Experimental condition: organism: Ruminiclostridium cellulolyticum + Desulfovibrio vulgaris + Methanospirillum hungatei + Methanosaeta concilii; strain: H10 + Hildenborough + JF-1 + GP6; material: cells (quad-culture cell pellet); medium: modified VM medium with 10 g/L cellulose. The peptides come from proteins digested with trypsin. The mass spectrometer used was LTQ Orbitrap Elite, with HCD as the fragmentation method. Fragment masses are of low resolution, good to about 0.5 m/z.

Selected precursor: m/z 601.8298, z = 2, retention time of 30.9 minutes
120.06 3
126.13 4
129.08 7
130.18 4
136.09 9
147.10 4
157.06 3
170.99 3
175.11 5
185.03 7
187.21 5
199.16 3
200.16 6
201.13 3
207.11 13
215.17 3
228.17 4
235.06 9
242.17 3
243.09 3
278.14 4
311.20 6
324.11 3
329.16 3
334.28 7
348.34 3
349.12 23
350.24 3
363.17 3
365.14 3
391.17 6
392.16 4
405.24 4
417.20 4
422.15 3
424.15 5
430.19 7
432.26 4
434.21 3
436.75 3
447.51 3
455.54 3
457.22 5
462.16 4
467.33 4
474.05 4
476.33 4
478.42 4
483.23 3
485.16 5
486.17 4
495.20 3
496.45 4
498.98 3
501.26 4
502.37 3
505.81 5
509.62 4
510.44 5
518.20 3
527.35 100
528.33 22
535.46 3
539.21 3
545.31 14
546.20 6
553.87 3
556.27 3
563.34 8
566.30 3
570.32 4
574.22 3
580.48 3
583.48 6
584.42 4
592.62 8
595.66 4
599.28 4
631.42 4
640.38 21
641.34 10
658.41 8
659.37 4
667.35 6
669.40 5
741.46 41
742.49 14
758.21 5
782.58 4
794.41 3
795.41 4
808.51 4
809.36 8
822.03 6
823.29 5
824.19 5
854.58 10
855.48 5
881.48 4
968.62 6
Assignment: AYNLTIPPTGR
ID confidence: 0.99
Modified residues: none | Molecular formula: C54H87N15O16 | Precursor error: -0.4 ppm | Explained intensity: 51% | Bonds covered: 7 of 10 | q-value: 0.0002 | From protein: Transcription termination factor Rho (rho, B8I1N0) | Location: 535-545 | Observed mass: 1201.645 Da | Order not fixed by the main ion series: A1-Y2, P8-G10
Interpreted peaks: y_5 at 527.35, y_7 at 741.46, b_3 at 349.12, y_5 13C at 528.33, y_6 at 640.38, b_5-H2O at 545.31, y_7 13C at 742.49, a_2 at 207.11, y_6 13C at 641.34, y_8 at 854.58, b_2 at 235.06, Y immonium at 136.09, b_5 at 563.34, b_6-H2O at 658.41, p-H2O 2+ at 592.62, y_4 at 430.19, y_9 at 968.62, y_8 13C at 855.48, y_1 at 175.11, b_3 13C at 350.24, y_2-NH3 at 215.17